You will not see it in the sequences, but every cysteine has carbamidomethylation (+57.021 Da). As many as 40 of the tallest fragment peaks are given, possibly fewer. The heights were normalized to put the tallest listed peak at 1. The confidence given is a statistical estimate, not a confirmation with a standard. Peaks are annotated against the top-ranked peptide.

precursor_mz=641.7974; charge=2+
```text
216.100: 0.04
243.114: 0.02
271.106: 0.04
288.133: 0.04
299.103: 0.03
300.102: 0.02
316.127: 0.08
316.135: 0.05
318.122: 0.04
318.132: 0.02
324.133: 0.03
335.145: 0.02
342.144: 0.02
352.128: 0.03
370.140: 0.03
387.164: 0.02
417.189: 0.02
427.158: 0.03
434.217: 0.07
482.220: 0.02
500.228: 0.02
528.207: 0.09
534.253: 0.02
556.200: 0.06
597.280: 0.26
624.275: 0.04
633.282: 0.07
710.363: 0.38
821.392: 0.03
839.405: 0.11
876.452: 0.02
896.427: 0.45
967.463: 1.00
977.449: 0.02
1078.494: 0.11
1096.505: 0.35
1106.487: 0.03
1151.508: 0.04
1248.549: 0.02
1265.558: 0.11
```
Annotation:
| m/z | ion |
|---|---|
| 335.15 | y2 +CR |
| 434.22 | y3 +V |
| 597.28 | y4 +Y |
| 710.36 | y5 +L |
| 839.41 | y6 +E |
| 896.43 | y7 +G |
| 967.46 | y8 +A |
| 1096.51 | y9 +E |
| 316.13 | b2 +WE |
| 387.16 | b3 +A |
| 318.12 | y2-17 |
| 417.19 | y3-17 |
| 821.39 | y6-18 |
| 1078.49 | y9-18 |
| 288.13 | a2 |
| 633.28 | precursor-17(2+) |
Candidate: WEAGELYVCR
Estimated probability: 99%
Formula: C57H83N15O17S | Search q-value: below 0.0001 | Order taken from the database: C9-R10

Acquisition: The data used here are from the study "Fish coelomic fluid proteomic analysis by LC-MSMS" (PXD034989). Peptides were generated by digestion with trypsin. For these measurements the instrument was timsTOF Pro.